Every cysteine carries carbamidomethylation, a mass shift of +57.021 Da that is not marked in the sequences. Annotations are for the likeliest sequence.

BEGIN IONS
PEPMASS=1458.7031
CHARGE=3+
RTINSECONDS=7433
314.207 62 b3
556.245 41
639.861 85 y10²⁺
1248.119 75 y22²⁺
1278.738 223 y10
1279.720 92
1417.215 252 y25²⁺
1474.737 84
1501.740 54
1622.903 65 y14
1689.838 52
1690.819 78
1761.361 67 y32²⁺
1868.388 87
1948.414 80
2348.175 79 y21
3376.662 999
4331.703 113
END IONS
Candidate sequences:
  TLVYCSEGSPEGFNPQLFTSGTTYDASSVPIYNRLVEFK (uncertain)

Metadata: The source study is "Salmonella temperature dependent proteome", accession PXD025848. Sample origin: Salmonella enterica subsp. enterica serovar Typhimurium str. 14028S. Sample details: strain: 14028s (NCTC 12023); genotype: wild type; material: whole cell lysate; treatment: growth temperature 20 °C; medium: LB medium. The sample was digested using trypsin. Instrument for these spectra: Q Exactive.